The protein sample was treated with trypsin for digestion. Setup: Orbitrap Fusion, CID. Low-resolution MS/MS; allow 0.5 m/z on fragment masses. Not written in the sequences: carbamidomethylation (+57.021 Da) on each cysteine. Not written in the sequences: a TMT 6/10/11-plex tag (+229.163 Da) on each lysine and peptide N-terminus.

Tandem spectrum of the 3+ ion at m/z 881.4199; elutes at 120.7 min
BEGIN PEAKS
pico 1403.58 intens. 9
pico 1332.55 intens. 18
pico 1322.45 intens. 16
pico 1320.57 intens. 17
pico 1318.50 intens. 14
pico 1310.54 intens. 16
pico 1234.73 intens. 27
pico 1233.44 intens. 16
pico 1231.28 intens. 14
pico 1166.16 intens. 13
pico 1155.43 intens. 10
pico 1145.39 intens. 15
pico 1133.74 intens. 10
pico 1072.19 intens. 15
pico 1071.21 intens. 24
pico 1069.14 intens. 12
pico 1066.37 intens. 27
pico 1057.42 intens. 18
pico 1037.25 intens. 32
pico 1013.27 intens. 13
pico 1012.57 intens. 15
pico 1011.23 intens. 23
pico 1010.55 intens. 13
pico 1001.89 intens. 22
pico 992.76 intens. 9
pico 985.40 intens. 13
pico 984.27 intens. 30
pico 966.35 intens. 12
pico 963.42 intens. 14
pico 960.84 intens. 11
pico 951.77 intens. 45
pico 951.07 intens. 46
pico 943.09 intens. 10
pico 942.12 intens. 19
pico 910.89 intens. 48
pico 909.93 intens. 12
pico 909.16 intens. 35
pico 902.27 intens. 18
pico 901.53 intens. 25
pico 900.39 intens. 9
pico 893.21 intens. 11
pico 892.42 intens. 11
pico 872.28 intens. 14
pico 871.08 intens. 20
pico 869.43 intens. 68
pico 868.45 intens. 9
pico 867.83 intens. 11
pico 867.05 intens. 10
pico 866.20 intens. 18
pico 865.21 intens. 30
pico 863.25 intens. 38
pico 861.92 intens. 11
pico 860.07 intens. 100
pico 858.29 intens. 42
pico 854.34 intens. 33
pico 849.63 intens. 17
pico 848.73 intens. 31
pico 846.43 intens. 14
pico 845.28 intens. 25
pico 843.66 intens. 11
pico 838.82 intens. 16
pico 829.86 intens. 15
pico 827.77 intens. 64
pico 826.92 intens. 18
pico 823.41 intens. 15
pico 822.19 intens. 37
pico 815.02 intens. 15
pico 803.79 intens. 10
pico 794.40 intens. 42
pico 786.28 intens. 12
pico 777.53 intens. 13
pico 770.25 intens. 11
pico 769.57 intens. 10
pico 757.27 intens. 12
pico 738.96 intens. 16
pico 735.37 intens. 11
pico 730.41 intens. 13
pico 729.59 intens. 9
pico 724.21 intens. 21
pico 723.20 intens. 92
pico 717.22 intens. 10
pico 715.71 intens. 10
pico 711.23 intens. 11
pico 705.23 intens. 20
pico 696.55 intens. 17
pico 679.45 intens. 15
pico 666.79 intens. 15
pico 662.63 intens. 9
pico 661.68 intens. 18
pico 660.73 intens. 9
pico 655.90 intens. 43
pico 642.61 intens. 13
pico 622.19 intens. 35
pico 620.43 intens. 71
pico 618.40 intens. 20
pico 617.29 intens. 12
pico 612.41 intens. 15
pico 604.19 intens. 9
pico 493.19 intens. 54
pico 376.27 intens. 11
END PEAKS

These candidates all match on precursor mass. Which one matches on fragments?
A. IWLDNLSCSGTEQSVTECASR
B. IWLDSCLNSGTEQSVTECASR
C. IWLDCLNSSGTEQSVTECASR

The answer is IWLDNLSCSGTEQSVTECASR, option A. Ion matches (b and y): 19 for A, 14 for B and 15 for C.

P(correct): 99%
Matched peaks: y4 493.19, y5 +E 622.19, y6 +T 723.20, y7 +V 822.19, y8 +S 909.16, y9 +Q 1037.25, y14²⁺ 786.28, y15²⁺ +S 829.86, y19²⁺ 1057.42, b4 757.27, b6 +NL 984.27, b9 +SCS 1318.50, b11²⁺ +GT 738.96, b14²⁺ +EQS 910.89, b18²⁺ 1155.43, b20²⁺ +AS 1234.73, b5-NH3 854.34, b12-H2O²⁺ 794.40, b13-H2O²⁺ 858.29, y6 13C 724.21, b6 13C 985.40